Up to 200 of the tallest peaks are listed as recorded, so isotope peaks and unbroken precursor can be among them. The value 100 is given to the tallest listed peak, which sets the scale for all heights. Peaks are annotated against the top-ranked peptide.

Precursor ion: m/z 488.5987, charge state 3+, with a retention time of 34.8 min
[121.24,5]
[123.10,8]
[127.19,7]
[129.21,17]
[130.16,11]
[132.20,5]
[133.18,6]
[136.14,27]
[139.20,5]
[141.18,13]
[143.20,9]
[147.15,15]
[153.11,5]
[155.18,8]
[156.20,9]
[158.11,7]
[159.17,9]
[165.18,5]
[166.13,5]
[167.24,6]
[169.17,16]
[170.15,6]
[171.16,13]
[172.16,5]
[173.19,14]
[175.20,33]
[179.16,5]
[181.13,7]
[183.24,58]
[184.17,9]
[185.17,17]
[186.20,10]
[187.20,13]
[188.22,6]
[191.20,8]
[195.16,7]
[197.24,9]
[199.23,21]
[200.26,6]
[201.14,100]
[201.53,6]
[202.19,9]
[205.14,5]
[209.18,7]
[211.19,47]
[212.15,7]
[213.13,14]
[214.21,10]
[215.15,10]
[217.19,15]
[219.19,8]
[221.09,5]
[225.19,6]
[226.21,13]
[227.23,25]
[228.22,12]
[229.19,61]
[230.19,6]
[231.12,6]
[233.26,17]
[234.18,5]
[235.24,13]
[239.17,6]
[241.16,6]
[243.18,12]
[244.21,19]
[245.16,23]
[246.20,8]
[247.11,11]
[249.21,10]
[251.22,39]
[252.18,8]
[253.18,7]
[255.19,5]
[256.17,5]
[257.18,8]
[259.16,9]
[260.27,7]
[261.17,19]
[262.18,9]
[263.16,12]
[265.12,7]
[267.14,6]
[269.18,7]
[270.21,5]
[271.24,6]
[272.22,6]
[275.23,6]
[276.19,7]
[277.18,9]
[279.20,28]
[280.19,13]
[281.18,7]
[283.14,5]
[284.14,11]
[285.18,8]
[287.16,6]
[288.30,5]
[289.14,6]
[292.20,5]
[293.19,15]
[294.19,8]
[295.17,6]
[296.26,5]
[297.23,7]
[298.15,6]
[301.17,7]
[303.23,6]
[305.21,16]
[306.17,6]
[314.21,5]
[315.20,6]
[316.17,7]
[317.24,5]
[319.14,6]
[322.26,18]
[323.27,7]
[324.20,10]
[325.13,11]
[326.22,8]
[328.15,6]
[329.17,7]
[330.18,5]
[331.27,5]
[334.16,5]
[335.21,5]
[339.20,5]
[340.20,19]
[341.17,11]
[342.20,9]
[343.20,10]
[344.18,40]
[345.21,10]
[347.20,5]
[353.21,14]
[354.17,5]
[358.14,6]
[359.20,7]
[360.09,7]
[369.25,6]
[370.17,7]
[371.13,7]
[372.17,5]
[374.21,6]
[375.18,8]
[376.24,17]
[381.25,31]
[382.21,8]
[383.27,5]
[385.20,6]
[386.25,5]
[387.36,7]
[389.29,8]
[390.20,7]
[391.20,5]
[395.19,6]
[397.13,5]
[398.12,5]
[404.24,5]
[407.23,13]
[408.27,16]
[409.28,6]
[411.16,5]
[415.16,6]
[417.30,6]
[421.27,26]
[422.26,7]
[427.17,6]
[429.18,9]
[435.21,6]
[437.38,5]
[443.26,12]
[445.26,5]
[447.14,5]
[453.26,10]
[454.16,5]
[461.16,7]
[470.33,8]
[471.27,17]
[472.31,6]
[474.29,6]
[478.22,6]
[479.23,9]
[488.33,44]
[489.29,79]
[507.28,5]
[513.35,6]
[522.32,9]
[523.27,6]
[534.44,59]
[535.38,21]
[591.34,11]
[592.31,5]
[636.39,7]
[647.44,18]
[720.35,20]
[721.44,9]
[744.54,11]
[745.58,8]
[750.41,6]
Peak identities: 175.20: y1 | 185.17: b2-H2O | 211.19: y3^2 | 322.26: y2 | 340.20: b3 | 421.27: y3 | 422.26: y3 iso1 | 522.32: b10^2 | 534.44: y4 | 535.38: y4 iso1 | 591.34: b6 | 592.31: b6 iso1 | 647.44: y5 | 720.35: b7 | 721.44: b7 iso1 | 744.54: y6
Best hit: AMHPPGEPIIVFR
Estimated confidence: 0.99
Alternatives: -
Modifications: none
Calculated mass: 1462.7755 Da
Intensity explained: 15%
Backbone bonds with an ion: 8 of 12
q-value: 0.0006
Neutral mass: 1462.774 Da
Order not fixed by the main ion series: A1-H3, P4-G6

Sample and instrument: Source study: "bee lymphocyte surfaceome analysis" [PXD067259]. Species sampled: Apis mellifera. Sample details: material: hemocytes; extract: cell-surface tryptic shaving peptides. Protease used: trypsin. Acquired on Orbitrap Exploris 240 with HCD. Fragment tolerance: 0.5 m/z.